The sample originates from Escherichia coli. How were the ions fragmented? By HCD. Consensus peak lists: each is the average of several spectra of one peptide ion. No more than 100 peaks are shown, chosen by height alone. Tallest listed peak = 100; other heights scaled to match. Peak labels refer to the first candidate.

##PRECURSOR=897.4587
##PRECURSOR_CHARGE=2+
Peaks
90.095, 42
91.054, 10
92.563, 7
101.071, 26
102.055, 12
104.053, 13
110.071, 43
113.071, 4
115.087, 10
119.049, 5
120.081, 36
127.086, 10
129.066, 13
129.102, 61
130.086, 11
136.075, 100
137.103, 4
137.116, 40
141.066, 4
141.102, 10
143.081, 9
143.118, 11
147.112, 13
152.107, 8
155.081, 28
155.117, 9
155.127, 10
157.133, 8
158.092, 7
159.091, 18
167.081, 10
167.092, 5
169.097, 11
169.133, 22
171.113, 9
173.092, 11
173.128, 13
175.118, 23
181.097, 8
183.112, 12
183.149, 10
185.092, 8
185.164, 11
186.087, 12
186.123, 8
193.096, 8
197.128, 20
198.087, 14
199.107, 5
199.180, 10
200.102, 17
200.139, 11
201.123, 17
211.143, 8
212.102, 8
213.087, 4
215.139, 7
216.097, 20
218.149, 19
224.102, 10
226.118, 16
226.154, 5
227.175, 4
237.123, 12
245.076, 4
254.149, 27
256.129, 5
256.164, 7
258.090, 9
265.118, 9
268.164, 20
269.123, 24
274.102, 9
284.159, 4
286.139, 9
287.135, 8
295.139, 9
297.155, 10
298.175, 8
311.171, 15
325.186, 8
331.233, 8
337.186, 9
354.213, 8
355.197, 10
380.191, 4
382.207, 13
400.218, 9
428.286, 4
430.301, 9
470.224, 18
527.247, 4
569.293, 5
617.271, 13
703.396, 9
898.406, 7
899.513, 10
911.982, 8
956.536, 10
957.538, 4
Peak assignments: 101.071: a2 | 129.066: b2 | 129.102: y1-18 | 130.086: y1-17 | 136.075: imm. Y | 147.112: y1 | 198.087: int. GAS-18 | 200.102: b3 | 200.139: y2-18 | 201.123: y2-17 | 216.097: int. GAS | 218.149: y2 | 254.149: int. GPV | 269.123: b4-18 | 274.102: int. SAD | 284.159: int. PVS | 286.139: int. ADV | 287.135: b4 | 331.233: y3 | 355.197: int. PVSA | 382.207: b5-18 | 400.218: b5 | 430.301: y4 | 470.224: int. PVSAD | 569.293: int. PVSADV | 703.396: y7 | 899.513: y9 | 956.536: y10 | 957.538: y10 M+1
Best candidate: AGASLATCYGPVSADVIAK (99%)
Elemental formula: C78H128N20O26S | Calculated mass: 1792.9029 Da | Share of listed intensity explained: 38% | Bond coverage: 11 of 18 | Order not shown by the fragments: A1-G2, A6-Y9, P11-V12, S13-D15